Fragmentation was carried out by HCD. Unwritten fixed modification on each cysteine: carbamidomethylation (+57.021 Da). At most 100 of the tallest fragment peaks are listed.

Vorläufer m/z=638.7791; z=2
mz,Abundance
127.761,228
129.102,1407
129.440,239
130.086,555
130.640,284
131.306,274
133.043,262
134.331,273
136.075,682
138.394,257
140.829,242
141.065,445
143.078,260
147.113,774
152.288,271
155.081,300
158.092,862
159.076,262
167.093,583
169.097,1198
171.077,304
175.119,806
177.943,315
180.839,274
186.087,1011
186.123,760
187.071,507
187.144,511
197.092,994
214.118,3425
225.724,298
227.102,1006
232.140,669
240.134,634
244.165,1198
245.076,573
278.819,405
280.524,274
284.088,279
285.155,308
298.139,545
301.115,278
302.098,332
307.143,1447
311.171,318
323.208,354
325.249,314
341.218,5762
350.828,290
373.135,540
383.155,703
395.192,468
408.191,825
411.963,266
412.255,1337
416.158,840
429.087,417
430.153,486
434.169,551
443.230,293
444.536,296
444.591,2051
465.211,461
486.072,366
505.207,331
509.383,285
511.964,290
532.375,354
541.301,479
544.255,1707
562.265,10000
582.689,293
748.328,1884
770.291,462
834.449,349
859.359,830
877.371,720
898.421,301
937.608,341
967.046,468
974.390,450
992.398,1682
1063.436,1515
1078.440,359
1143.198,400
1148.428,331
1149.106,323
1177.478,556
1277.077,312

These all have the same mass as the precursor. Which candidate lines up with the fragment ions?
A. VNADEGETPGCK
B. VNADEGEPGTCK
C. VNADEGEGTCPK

Candidate B.

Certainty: 99%
Marked peaks:
562.27	y(5)
214.12	b(2)
748.33	y(7)
544.26	y(5)-18
992.40	y(9)
1063.44	y(10)
307.14	y(2)
129.10	y(1)-18
186.09	int NA
227.10	int EP
197.09	b(2)-17
158.09	int NA-28
416.16	int PGTC
859.36	y(8)-18
408.19	y(3)
147.11	y(1)
186.12	a(2)
877.37	y(8)
383.16	b(4)-17
245.08	int DE
1177.48	y(11)
130.09	y(1)-17
373.14	int ADEG
187.07	int AD
430.15	int NADE
465.21	y(4)
974.39	y(9)-18
141.07	int GT-18
302.10	int DEG
285.16	b(3)
155.08	int PG
284.09	int DEG-18
301.12	int NAD
133.04	Imm-C(cam)
159.08	int GT